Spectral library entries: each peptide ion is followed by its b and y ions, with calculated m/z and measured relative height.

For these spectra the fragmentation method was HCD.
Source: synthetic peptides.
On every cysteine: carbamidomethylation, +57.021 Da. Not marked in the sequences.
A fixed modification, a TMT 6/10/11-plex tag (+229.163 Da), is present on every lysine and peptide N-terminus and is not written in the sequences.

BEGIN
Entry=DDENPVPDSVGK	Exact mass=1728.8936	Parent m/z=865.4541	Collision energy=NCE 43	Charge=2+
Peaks
345.197;41 (b_1)
376.276;22 (y_1)
416.242;1 (y_6(2+))
433.297;50 (y_2)
460.224;100 (b_2)
532.366;10 (y_3)
589.267;38 (b_3)
619.398;33 (y_4)
703.310;60 (b_4)
734.425;4 (y_5)
800.362;28 (b_5)
831.477;34 (y_6)
899.431;7 (b_6)
930.546;2 (y_7)
1027.599;3 (y_8)
1111.510;2 (b_8)
END

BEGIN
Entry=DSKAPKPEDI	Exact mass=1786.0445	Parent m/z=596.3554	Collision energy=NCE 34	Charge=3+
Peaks
345.197;67 (b_1)
395.247;33 (b_3(2+))
430.766;78 (b_4(2+))
432.229;11 (b_2)
473.224;44 (y_4)
657.921;56 (b_6(2+))
678.419;11 (y_8(2+))
721.935;100 (y_9(2+))
770.969;11 (b_8(2+))
830.482;11 (y_5)
860.524;17 (b_4)
927.535;50 (y_6)
998.572;17 (y_7)
END

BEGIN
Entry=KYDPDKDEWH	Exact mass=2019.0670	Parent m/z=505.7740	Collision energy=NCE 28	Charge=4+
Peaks
156.077;69 (y_1)
294.218;3 (b_1(2+))
342.156;15 (y_2)
433.263;100 (b_3(2+))
471.199;4 (y_3)
472.245;7 (y_5(2+))
478.957;3 (b_6(3+))
517.299;27 (b_7(3+))
539.303;9 (b_5(2+))
560.313;81 (b_8(3+))
578.285;38 (y_7(2+))
622.340;88 (b_9(3+))
839.966;3 (b_8(2+))
END

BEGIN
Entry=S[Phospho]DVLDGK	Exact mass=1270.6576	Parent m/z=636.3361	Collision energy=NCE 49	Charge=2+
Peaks
376.276;28 (y_1)
397.169;6 (b_1)
433.297;100 (y_2)
512.195;13 (b_2)
548.324;22 (y_3)
661.408;18 (y_4)
760.477;4 (y_5)
875.504;3 (y_6)
END

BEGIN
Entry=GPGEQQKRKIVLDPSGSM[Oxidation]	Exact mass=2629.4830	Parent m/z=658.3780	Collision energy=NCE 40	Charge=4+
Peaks
166.053;52 (y_1)
253.085;21 (y_2)
287.192;8 (b_1)
310.107;4 (y_3)
397.139;1 (y_4)
441.266;4 (b_3)
494.192;5 (y_5)
566.352;2 (b_9(3+))
570.308;8 (b_4)
592.345;2 (b_7(2+))
604.047;6 (b_10(3+))
637.070;14 (b_11(3+))
670.396;3 (b_8(2+))
674.765;9 (b_12(3+))
698.367;1 (b_5)
713.107;100 (b_13(3+))
745.458;3 (b_14(3+))
774.468;4 (b_15(3+))
793.476;7 (b_16(3+))
849.025;1 (b_9(2+))
955.101;4 (b_11(2+))
1069.157;4 (b_13(2+))
END

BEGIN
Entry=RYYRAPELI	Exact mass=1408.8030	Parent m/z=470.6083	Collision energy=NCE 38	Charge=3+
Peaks
132.102;46 (y_1)
193.639;13 (b_1(2+))
245.186;9 (y_2)
275.171;3 (b_2(2+))
356.703;3 (b_3(2+))
386.271;7 (b_1)
434.753;16 (b_4(2+))
471.281;76 (y_4)
518.798;6 (b_6(2+))
583.319;100 (b_7(2+))
639.861;10 (b_8(2+))
861.483;3 (y_7)
END

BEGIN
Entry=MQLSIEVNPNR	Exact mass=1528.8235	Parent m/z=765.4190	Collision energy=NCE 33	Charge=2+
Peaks
175.119;100 (y_1)
361.211;87 (b_1)
386.215;38 (y_3)
489.269;70 (b_2)
500.258;23 (y_4)
599.326;66 (y_5)
602.353;42 (b_3)
689.385;42 (b_4)
728.369;25 (y_6)
802.469;38 (b_5)
841.453;18 (y_7)
928.485;48 (y_8)
931.512;87 (b_6)
1030.580;36 (b_7)
1041.569;33 (y_9)
1144.623;48 (b_8)
1169.627;44 (y_10)
END

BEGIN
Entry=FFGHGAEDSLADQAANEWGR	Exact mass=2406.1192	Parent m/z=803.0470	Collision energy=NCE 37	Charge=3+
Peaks
175.119;28 (y_1)
232.140;15 (y_2)
359.697;52 (b_4(2+))
377.239;18 (b_1)
388.208;100 (b_5(2+))
402.193;4 (y_7(2+))
418.220;33 (y_3)
423.727;48 (b_6(2+))
488.248;45 (b_7(2+))
524.307;15 (b_2)
545.761;76 (b_8(2+))
547.262;16 (y_4)
589.277;45 (b_9(2+))
645.819;4 (b_10(2+))
661.305;17 (y_5)
681.338;2 (b_11(2+))
718.387;30 (b_4)
732.342;35 (y_6)
738.852;5 (b_12(2+))
775.409;18 (b_5)
846.446;11 (b_6)
931.438;40 (y_8)
975.489;4 (b_7)
1046.465;34 (y_9)
1090.516;9 (b_8)
1117.502;37 (y_10)
1177.548;3 (b_9)
1230.586;7 (y_11)
1317.618;6 (y_12)
1432.645;3 (y_13)
END

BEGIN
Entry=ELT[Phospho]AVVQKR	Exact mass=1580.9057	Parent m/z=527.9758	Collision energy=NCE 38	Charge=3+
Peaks
175.119;90 (y_1)
266.692;12 (y_2(2+))
330.721;21 (y_3(2+))
359.213;44 (b_1)
380.256;61 (y_4(2+))
429.790;18 (y_5(2+))
465.308;100 (y_6(2+))
472.297;22 (b_2)
532.377;3 (y_2)
660.435;6 (y_3)
704.404;4 (b_8(2+))
759.504;5 (y_4)
823.416;4 (b_5)
858.572;3 (y_5)
END

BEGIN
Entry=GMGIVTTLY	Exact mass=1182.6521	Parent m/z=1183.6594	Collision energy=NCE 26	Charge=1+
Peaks
287.192;2 (b_1)
418.232;9 (b_2)
475.254;8 (b_3)
588.338;41 (b_4)
687.406;68 (b_5)
788.454;48 (b_6)
889.501;63 (b_7)
1002.586;100 (b_8)
END

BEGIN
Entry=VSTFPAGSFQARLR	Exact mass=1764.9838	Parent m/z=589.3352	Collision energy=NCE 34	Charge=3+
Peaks
175.119;41 (y_1)
222.656;2 (y_3(2+))
258.174;2 (y_4(2+))
288.203;6 (y_2)
322.204;4 (y_5(2+))
329.239;22 (b_1)
395.738;8 (y_6(2+))
416.271;8 (b_2)
439.254;6 (y_7(2+))
444.304;3 (y_3)
467.764;8 (y_8(2+))
515.341;6 (y_4)
517.318;52 (b_3)
551.809;38 (y_10(2+))
625.344;11 (y_11(2+))
643.400;7 (y_5)
664.387;100 (b_4)
675.867;8 (y_12(2+))
719.383;47 (y_13(2+))
739.901;28 (b_12(2+))
761.440;2 (b_5)
790.468;3 (y_6)
796.443;19 (b_13(2+))
832.477;7 (b_6)
877.500;3 (y_7)
889.498;4 (b_7)
934.522;5 (y_8)
976.530;6 (b_8)
1005.559;4 (y_9)
1102.612;6 (y_10)
END